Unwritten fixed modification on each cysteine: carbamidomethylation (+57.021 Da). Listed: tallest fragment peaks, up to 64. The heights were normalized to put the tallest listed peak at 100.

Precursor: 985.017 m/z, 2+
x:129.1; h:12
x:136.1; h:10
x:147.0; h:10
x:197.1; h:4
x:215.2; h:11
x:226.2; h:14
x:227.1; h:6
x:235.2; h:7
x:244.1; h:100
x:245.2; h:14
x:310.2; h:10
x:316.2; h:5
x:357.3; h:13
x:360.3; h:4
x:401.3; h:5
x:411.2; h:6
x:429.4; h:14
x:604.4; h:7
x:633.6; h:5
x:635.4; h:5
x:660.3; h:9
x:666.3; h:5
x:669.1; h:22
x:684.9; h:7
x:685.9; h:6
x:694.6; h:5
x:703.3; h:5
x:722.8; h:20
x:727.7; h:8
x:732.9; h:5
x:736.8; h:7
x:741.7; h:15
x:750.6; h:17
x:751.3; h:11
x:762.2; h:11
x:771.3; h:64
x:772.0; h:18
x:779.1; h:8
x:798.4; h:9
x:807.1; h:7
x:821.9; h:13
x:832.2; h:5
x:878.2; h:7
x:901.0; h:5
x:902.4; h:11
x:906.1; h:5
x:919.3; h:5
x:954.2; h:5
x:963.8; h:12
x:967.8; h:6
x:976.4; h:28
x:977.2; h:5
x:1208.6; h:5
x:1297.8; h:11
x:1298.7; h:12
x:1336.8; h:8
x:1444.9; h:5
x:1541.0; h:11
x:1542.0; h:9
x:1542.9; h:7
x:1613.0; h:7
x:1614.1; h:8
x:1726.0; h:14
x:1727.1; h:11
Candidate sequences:
#1 LTLTPHDGSDAVEYLIPK, 99%
Mods: none; Molecular formula: C89H141N21O29; Calculated monoisotopic mass: 1968.0204 Da; Matched intensity: 66%; Bond coverage: 9 of 17; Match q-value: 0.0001; Taxon: Methylorubrum extorquens; Precursor neutral mass: 1968.019 Da
Fragment matches: y1-H2O = 129.1; immonium Y = 136.1; y1 = 147.0; b2-H2O = 197.1; b2 = 215.2; y2-H2O = 226.2; y2 = 244.1; b3-H2O = 310.2; y3 = 357.3; a4 = 401.3; b4-H2O = 411.2; b4 = 429.4; b12²⁺ = 604.4; y5 = 633.6; a6 = 635.4; b13²⁺ = 669.1; y13²⁺ = 722.8; a7 or b14²⁺ = 750.6; y14-H2O²⁺ or y6 = 762.2; y14²⁺ = 771.3; b15²⁺ = 807.1; y15²⁺ = 821.9; y16²⁺ = 878.2; precursor-H2O²⁺ = 976.4; b13 = 1336.8; y14 = 1541.0; y14+i = 1542.0; b15 = 1613.0; b15+i = 1614.1; b16 = 1726.0; b16+i = 1727.1

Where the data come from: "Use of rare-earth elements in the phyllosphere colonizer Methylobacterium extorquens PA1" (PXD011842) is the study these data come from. Sample species: Methylorubrum extorquens PA1. Experimental condition: strain: PA1; material: bacterial cells. Proteins were subjected to digestion with trypsin. Instrument = Orbitrap Fusion; fragmentation = HCD. Fragment m/z values are accurate only to about 0.5.